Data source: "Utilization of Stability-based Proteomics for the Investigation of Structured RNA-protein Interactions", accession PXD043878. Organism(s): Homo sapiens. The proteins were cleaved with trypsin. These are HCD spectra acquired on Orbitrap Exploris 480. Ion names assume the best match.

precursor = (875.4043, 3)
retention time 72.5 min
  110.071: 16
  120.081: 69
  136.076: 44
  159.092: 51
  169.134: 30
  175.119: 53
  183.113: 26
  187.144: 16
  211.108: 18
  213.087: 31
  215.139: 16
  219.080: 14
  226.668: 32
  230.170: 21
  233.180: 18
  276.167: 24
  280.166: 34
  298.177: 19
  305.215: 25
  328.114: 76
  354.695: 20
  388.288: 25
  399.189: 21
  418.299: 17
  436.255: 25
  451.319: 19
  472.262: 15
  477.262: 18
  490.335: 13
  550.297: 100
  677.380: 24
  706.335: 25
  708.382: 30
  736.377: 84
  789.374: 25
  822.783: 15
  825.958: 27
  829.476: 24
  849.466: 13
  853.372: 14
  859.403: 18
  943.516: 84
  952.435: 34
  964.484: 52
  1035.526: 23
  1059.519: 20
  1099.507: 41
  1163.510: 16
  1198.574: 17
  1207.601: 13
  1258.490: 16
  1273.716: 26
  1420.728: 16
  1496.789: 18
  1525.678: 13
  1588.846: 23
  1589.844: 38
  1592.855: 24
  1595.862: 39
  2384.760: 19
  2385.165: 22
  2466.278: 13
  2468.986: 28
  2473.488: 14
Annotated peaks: b2 (550.30), b3 (736.38), internal PDD (328.11), imm. F (120.08), y1 (175.12), b5 (964.48), imm. W (159.09), imm. Y (136.08), y9-CH4SO (1099.51), y8-CH4SO (952.44), a3 (708.38), y6 (706.34), b1 (436.26), cleaved tag (305.22), y7-CH4SO (789.37), y2 (276.17), b6 (1035.53), y10-CH4SO (1198.57), y9 (1163.51), y7 (853.37), b4 (849.47), y13-CH4SO (1525.68)
Best match: [TMTpro]-MNWIDAPDDVFYM[Oxidation]ATEETR
Estimated probability: 99%
Other possibilities: none
PTMs: a TMTpro tag on the N-terminus and oxidation on M13; Molecular formula: C109[13C]7H171N25[15N]2O38S2; Theoretical neutral mass: 2623.1895 Da; Precursor error: +0.6 ppm; Matched intensity: 47%; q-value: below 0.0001